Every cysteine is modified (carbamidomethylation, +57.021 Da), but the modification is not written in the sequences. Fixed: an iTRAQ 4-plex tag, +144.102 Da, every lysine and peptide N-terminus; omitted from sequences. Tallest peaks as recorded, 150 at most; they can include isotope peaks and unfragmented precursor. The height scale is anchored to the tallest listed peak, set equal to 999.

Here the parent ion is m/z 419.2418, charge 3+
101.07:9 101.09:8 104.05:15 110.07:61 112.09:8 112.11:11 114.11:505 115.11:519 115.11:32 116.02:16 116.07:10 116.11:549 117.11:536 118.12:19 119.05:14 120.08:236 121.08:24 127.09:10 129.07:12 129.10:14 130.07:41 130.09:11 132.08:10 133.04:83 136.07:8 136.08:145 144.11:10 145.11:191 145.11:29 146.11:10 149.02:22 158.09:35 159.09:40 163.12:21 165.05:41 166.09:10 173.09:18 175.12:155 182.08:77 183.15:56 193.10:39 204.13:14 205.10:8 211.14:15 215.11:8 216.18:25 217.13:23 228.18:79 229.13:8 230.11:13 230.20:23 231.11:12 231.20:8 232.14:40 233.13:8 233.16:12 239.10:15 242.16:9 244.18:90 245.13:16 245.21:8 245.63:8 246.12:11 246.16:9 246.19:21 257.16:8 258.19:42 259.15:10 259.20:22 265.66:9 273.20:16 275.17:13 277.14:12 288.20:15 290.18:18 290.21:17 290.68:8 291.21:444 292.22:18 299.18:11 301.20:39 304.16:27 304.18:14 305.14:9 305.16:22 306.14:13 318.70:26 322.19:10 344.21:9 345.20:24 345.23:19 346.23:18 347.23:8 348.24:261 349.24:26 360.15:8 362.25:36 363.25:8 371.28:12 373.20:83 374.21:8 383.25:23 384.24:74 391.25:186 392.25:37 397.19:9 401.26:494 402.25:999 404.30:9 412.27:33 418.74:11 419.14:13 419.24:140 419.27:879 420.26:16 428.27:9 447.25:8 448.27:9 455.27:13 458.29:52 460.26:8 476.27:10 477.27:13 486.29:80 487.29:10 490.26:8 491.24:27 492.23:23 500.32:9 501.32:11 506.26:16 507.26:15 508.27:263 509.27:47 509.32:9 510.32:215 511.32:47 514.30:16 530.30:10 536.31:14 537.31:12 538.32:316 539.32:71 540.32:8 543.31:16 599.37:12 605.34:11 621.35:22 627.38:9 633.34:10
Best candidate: VFFPLCGK
Confidence: 99%
PTMs: only the fixed ones | Precursor mass error: -0.2 ppm | Explained intensity: 51% | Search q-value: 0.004 | From protein: Thiopurine S-methyltransferase (Tpmt, O55060) | Taxon: Mus musculus | Precursor neutral mass: 1254.704 Da | Order not fixed by the main ion series: none
Labelled peaks: 114.11 [reporter], 115.11 [reporter], 115.11 [reporter], 116.11 [reporter], 117.11 [reporter], 118.12 [reporter 13C], 120.08 [F immonium], 121.08 [F immonium 13C], 133.04 [C(cam) immonium], 145.11 [cleaved tag], 146.11 [cleaved tag 13C], 216.18 [a1], 244.18 [b1], 246.12 [y3-NH3^2], 273.20 [y1-H2O], 291.21 [y1], 292.22 [y1 13C], 348.24 [y2], 349.24 [y2 13C], 391.25 [b2], 392.25 [b2 13C], 419.24 [precursor^3], 490.26 [y3-H2O], 491.24 [y3-NH3], 508.27 [y3], 509.27 [y3 13C], 510.32 [a3], 511.32 [a3 13C], 538.32 [b3], 539.32 [b3 13C], 540.32 [b3 13C2], 621.35 [y4]

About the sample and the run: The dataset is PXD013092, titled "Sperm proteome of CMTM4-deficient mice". Species: Mus musculus. Experimental condition: material: sperm; itraq mix: Cmtm4 knockout and wild type. Digestion: trypsin. MS used: Q Exactive.